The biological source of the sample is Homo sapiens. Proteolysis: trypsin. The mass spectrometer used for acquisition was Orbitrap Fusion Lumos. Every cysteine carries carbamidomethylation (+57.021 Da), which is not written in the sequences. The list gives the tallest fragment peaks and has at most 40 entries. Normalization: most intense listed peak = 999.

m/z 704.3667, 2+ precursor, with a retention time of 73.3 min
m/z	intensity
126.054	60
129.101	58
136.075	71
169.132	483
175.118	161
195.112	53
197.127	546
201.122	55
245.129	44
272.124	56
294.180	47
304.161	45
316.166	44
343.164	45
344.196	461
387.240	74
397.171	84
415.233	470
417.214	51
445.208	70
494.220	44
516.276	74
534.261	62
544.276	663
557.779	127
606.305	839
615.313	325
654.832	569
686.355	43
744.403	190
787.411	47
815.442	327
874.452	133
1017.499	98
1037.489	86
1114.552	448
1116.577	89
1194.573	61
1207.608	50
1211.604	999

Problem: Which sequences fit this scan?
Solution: VPPPSDAPLPFDR [99%]

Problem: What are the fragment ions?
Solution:
ion	m/z
a2	169.132
y1	175.118
int(PP)	195.112
b2	197.127
int(PF)	245.129
b3	294.180
int(PPSD)	397.171
int(PPPSD)	494.220
y4	534.261
y10^2	557.779
y11^2	606.305
y12^2	654.832
y6	744.403
y7	815.442
y9	1017.499
y10	1114.552
y11-17	1194.573
y11	1211.604

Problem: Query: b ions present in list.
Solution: b2 and b3.

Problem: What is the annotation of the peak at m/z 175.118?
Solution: For m/z 175.118, the assignment is y1: the last residue (R), charge 1+.